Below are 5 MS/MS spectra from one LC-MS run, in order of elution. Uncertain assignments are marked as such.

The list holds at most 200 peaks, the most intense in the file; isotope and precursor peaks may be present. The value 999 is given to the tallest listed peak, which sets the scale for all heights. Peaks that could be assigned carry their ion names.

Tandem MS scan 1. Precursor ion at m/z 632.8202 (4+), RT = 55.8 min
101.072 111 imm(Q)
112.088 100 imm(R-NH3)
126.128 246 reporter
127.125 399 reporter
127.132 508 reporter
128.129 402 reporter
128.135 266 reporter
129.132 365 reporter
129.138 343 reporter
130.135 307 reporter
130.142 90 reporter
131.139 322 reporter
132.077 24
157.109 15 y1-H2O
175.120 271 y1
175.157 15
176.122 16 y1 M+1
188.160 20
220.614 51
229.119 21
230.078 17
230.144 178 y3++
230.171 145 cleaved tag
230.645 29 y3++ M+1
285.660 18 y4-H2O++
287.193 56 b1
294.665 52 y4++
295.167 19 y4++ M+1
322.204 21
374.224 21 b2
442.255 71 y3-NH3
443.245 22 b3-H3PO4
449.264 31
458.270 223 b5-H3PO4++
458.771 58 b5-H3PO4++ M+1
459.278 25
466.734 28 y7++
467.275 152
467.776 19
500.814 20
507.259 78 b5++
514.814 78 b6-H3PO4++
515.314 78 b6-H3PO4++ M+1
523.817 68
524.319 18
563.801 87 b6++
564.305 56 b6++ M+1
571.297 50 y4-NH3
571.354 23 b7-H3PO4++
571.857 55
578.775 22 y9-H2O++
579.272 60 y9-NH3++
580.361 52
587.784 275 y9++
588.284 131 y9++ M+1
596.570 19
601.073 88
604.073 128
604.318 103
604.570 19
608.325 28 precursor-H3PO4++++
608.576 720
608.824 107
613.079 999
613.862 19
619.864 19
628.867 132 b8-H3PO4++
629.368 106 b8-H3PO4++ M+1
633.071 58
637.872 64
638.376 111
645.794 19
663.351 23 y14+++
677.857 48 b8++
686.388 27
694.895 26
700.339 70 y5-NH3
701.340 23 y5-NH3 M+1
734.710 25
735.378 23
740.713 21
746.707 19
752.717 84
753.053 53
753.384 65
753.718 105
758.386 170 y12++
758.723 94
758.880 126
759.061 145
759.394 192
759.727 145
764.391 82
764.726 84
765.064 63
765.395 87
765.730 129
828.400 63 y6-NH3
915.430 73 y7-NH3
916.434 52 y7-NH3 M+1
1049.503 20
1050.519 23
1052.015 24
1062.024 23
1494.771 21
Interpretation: [TMT6plex]-GSS[Phospho]K[TMT6plex]DLLDNQSQEEQRR, probability 0.95 or [TMT6plex]-GS[Phospho]SK[TMT6plex]DLLDNQSQEEQRR, probability 0.05
Localization is not certain.
Modified residues: a TMT 6/10/11-plex tag on the N-terminus, phosphorylation on S3 and a TMT 6/10/11-plex tag on K4
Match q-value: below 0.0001
Residues the ladder does not order: K4-D5, L7-D8, N9-Q10, S11-E13, Q15-R16

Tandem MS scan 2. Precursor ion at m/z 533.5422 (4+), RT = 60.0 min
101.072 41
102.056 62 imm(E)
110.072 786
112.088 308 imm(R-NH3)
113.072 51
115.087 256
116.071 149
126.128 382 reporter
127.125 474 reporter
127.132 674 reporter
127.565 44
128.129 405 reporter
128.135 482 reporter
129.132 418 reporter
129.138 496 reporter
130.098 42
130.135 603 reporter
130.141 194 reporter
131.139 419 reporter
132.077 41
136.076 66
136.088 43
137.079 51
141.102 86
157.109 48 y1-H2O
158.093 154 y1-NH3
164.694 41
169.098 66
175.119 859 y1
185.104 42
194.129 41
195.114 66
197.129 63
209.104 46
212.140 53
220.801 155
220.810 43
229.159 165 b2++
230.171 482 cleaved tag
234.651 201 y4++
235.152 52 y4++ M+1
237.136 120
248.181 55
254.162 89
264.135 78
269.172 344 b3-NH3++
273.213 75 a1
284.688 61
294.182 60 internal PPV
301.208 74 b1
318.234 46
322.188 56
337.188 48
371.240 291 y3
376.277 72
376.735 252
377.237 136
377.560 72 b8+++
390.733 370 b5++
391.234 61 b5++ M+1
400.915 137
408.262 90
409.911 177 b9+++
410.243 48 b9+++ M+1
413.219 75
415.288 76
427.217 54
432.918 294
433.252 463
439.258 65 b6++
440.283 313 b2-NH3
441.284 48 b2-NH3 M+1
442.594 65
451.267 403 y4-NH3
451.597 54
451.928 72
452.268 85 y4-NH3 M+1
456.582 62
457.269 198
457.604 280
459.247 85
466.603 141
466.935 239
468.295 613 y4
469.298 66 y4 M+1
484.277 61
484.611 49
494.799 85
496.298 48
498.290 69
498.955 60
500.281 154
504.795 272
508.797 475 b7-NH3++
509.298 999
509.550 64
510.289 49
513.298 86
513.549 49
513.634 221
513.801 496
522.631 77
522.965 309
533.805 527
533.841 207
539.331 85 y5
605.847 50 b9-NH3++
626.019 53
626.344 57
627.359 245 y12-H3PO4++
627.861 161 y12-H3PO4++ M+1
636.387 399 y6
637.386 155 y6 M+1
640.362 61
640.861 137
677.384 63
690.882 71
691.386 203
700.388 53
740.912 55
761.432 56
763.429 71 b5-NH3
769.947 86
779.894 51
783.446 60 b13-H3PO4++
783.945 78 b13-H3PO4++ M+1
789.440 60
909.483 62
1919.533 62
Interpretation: [TMT6plex]-ARPPEPRPPST[Phospho]PAPPVR, probability 0.75 or [TMT6plex]-ARPPEPRPPS[Phospho]TPAPPVR, probability 0.20
Localization is not certain.

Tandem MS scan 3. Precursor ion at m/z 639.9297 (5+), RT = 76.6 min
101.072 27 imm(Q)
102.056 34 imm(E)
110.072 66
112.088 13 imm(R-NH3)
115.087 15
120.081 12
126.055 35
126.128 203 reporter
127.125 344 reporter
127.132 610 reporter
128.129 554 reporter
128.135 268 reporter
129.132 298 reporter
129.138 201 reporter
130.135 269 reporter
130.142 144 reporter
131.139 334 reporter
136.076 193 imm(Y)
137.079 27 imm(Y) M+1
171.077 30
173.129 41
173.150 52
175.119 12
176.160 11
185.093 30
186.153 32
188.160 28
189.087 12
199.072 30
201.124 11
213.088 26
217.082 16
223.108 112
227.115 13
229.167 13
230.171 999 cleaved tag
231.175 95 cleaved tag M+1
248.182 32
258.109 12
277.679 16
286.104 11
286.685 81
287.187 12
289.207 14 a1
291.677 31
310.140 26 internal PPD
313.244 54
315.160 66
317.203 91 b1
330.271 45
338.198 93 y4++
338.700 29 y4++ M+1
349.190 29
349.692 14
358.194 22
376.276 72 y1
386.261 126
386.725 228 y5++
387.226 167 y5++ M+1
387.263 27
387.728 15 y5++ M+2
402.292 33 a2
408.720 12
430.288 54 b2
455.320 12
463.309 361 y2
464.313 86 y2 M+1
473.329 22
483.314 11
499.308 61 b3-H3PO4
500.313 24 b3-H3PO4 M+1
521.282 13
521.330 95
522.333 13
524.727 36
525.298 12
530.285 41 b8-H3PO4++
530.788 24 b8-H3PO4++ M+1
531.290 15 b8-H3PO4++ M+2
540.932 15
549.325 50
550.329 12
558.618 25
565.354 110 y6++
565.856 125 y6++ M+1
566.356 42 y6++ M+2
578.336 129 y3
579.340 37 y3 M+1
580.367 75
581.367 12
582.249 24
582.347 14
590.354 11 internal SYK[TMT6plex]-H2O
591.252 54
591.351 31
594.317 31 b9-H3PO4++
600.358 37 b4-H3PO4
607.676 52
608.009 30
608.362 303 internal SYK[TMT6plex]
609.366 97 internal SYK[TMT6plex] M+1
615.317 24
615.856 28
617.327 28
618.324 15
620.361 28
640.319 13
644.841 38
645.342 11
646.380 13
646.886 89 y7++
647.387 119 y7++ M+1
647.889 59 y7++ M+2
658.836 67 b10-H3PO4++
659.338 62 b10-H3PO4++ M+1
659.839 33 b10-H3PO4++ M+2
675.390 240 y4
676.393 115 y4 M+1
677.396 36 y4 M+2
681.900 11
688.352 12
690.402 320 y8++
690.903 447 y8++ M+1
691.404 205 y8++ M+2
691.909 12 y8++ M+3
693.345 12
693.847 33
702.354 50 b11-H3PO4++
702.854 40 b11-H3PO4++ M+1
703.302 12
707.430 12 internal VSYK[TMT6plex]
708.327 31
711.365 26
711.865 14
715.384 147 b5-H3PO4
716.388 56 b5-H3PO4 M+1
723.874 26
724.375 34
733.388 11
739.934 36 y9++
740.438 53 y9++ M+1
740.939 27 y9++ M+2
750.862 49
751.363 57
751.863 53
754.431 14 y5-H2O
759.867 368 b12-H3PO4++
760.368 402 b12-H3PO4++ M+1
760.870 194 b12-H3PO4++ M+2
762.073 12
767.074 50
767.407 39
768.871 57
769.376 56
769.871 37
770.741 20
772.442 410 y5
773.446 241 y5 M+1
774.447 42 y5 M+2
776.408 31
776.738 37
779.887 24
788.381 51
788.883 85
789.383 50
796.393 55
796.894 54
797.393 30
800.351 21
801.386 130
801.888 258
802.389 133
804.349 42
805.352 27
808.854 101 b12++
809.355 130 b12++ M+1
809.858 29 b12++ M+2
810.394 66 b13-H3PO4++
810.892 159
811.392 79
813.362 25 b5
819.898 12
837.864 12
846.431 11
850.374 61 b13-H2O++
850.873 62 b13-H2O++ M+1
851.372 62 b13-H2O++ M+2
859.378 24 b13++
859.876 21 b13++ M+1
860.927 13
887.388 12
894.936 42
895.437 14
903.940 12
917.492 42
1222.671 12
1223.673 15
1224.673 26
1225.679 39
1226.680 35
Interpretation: [TMT6plex]-SLS[Phospho]TDTSRQESDTVSYK[TMT6plex]PPDSK[TMT6plex], probability 0.85 or [TMT6plex]-SLST[Phospho]DTSRQESDTVSYK[TMT6plex]PPDSK[TMT6plex], probability 0.15
Localization is not certain.
Modified residues: a TMT 6/10/11-plex tag on the N-terminus, phosphorylation on S3, a TMT 6/10/11-plex tag on K17 and a TMT 6/10/11-plex tag on K22
Residues the ladder does not order: S3-D5, T6-D12

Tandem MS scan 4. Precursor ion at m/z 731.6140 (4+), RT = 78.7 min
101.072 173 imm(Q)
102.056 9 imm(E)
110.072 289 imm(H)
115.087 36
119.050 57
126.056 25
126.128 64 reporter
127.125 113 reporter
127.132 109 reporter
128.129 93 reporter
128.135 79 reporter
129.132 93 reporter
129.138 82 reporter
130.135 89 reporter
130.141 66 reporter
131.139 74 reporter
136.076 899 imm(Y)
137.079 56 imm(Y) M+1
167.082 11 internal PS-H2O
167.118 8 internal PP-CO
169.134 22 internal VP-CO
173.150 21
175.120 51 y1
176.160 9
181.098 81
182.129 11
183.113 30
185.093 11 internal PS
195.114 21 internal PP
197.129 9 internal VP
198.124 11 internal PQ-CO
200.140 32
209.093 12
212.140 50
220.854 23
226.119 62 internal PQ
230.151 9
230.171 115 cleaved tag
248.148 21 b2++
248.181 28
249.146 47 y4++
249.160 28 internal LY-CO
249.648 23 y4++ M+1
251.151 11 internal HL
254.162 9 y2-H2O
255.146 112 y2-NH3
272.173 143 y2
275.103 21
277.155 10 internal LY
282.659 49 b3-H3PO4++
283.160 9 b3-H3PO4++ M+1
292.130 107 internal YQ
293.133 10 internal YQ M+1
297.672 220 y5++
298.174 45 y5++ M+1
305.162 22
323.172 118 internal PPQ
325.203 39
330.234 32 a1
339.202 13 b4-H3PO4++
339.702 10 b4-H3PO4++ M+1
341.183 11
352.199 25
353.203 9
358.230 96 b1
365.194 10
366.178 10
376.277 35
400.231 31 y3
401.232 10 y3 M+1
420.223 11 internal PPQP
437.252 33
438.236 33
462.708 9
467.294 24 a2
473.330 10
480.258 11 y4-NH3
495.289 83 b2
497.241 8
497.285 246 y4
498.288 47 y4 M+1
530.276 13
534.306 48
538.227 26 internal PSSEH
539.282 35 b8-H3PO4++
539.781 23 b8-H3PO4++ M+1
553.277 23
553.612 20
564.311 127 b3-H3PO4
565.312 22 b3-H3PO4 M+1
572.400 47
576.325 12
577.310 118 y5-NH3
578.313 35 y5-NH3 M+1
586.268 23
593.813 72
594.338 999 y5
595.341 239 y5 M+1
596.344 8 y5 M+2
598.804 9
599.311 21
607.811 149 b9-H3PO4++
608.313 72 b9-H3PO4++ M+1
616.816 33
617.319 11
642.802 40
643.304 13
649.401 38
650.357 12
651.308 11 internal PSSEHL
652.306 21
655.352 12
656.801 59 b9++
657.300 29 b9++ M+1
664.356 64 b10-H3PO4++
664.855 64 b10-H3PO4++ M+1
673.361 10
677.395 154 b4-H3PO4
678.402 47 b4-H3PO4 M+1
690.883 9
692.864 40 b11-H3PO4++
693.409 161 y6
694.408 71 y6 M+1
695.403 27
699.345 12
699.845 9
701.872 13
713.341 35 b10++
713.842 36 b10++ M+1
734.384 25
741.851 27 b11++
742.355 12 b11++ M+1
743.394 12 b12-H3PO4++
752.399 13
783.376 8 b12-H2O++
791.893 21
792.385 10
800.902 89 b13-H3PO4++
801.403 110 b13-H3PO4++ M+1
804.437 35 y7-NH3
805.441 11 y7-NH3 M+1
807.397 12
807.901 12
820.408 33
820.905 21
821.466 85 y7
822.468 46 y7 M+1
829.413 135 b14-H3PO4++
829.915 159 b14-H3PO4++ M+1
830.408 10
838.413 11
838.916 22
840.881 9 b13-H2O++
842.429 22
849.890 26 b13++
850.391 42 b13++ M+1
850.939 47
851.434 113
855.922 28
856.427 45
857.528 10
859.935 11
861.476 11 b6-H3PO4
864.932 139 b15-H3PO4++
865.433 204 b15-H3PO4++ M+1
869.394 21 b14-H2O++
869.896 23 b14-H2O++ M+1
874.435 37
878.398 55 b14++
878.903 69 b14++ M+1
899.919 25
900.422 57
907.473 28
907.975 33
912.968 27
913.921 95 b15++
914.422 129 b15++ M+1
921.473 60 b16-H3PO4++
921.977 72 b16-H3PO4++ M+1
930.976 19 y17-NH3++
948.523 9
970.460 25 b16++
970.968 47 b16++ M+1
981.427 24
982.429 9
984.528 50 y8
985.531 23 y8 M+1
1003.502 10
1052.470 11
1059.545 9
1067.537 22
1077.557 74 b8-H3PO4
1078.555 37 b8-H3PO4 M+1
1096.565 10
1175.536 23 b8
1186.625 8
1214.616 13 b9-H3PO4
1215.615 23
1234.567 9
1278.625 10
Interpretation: [TMT6plex]-QHS[Phospho]LPSSEHLGTDGALYQVPPQPR, probability 0.90 or [TMT6plex]-QHSLPS[Phospho]SEHLGTDGALYQVPPQPR, probability 0.05
Localization is not certain.
Modified residues: a TMT 6/10/11-plex tag on the N-terminus and phosphorylation on S3
Residues the ladder does not order: S3-E8, T12-D13

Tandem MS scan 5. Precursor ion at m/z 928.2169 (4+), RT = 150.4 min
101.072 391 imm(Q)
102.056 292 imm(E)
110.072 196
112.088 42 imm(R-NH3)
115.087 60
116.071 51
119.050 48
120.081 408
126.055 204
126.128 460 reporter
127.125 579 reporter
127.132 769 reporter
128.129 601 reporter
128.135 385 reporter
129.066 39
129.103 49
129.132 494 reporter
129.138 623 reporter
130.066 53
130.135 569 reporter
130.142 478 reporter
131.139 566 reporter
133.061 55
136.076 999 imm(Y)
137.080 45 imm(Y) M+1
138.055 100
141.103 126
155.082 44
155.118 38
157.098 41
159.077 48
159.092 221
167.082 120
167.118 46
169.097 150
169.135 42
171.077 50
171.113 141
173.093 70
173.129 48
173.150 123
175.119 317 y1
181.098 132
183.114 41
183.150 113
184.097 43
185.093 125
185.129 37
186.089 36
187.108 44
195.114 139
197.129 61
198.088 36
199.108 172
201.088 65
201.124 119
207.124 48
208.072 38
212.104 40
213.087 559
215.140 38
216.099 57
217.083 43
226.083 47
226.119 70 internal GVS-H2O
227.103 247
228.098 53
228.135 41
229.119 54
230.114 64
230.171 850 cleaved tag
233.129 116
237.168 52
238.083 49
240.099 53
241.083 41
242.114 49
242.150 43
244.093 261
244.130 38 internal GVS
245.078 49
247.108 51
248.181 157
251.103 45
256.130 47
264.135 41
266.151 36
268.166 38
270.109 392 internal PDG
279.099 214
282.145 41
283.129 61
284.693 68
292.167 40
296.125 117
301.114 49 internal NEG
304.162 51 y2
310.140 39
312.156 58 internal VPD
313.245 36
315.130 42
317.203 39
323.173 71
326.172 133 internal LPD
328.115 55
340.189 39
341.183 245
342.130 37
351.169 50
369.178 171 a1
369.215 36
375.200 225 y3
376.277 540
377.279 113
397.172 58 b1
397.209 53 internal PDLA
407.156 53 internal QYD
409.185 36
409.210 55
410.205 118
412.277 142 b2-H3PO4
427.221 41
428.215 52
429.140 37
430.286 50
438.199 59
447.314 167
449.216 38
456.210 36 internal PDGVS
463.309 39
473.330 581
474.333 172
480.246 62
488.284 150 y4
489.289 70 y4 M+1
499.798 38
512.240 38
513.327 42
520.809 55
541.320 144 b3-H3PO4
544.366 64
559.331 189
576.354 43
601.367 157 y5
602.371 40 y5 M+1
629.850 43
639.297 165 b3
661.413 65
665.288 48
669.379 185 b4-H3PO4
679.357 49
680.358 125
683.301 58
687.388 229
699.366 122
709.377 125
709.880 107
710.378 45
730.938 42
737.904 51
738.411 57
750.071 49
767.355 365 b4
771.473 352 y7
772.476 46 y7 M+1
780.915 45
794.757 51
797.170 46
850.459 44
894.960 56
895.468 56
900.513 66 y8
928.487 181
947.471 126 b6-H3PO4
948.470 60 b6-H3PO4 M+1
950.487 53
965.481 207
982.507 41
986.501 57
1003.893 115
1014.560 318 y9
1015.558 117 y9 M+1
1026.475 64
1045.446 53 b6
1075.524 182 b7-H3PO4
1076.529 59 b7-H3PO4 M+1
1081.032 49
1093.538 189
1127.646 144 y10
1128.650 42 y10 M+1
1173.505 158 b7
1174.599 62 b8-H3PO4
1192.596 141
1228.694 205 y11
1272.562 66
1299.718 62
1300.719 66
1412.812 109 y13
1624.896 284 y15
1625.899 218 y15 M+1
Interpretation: [TMT6plex]-S[Phospho]LEQYDQVPDGVSGTSLPDLATLNEGILLAER, probability 0.99
Modified residues: a TMT 6/10/11-plex tag on the N-terminus and phosphorylation on S1
Residues the ladder does not order: L2-E3, Y5-D6, V8-L17, P18-D19, L20-A21, G26-I27

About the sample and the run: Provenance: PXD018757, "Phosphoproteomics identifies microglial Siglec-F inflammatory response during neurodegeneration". The sample comes from Mus musculus. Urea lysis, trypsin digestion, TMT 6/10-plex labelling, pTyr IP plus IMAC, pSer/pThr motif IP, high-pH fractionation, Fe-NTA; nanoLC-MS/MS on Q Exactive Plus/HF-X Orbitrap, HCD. Sample details: method: TMT labelled, phosphopeptide enrichment, LC-MS/MS. For digestion, trypsin was used. How were the ions fragmented? By HCD.